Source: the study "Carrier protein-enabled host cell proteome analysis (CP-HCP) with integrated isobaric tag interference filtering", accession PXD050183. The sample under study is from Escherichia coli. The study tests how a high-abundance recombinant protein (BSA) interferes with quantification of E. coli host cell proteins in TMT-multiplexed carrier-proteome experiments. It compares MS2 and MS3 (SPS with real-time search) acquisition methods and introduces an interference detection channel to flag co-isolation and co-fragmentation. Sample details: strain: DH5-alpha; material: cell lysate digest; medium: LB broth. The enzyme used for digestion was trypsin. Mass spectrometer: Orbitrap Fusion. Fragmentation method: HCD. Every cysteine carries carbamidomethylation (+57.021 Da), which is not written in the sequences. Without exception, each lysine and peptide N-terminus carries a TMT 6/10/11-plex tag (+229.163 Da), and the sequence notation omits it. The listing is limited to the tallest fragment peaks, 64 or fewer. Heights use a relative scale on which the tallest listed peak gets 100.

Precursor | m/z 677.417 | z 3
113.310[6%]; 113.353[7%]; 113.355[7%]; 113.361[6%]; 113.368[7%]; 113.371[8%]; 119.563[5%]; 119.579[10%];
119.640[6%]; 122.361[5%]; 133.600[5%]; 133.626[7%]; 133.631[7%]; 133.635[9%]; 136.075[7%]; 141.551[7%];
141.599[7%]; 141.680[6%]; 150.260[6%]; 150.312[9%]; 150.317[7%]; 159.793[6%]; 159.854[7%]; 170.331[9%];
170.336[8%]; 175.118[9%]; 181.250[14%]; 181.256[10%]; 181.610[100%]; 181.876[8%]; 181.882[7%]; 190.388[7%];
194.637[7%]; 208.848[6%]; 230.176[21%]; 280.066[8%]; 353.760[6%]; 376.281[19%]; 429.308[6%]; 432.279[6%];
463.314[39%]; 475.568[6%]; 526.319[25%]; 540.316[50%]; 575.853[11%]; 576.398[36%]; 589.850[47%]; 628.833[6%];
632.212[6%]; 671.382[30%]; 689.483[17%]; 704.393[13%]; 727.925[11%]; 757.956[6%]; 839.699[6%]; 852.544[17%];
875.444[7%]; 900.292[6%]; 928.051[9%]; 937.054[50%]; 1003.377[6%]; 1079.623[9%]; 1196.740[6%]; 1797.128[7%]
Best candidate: KFESEVYILSK, probability 0.99
PTMs: only the fixed ones | Chemical formula: C87[13C]12H159N16[15N]3O25 | Share of listed intensity explained: 35% | Backbone bonds with an ion: 7 of 10 | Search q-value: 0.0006 | Species: Escherichia coli | Observed mass: 2029.229 Da | Order taken from the database: K1-E3, S4-E5
Peak annotations:
113.310[6%] <none>; 113.353[7%] <none>; 113.355[7%] <none>; 113.361[6%] <none>; 113.368[7%] <none>; 113.371[8%] <none>; 119.563[5%] <none>; 119.579[10%] <none>;
119.640[6%] <none>; 122.361[5%] <none>; 133.600[5%] <none>; 133.626[7%] <none>; 133.631[7%] <none>; 133.635[9%] <none>; 136.075[7%] <Imm-Y>; 141.551[7%] <none>;
141.599[7%] <none>; 141.680[6%] <none>; 150.260[6%] <none>; 150.312[9%] <none>; 150.317[7%] <none>; 159.793[6%] <none>; 159.854[7%] <none>; 170.331[9%] <none>;
170.336[8%] <none>; 175.118[9%] <none>; 181.250[14%] <none>; 181.256[10%] <none>; 181.610[100%] <none>; 181.876[8%] <none>; 181.882[7%] <none>; 190.388[7%] <none>;
194.637[7%] <none>; 208.848[6%] <none>; 230.176[21%] <none>; 280.066[8%] <none>; 353.760[6%] <none>; 376.281[19%] <y1>; 429.308[6%] <none>; 432.279[6%] <b3 2+>;
463.314[39%] <y2>; 475.568[6%] <none>; 526.319[25%] <none>; 540.316[50%] <b5 2+>; 575.853[11%] <none>; 576.398[36%] <y3>; 589.850[47%] <b6 2+>; 628.833[6%] <none>;
632.212[6%] <none>; 671.382[30%] <b7 2+>; 689.483[17%] <y4>; 704.393[13%] <none>; 727.925[11%] <b8 2+>; 757.956[6%] <none>; 839.699[6%] <none>; 852.544[17%] <y5>;
875.444[7%] <none>; 900.292[6%] <none>; 928.051[9%] <none>; 937.054[50%] <none>; 1003.377[6%] <none>; 1079.623[9%] <b5>; 1196.740[6%] <none>; 1797.128[7%] <none>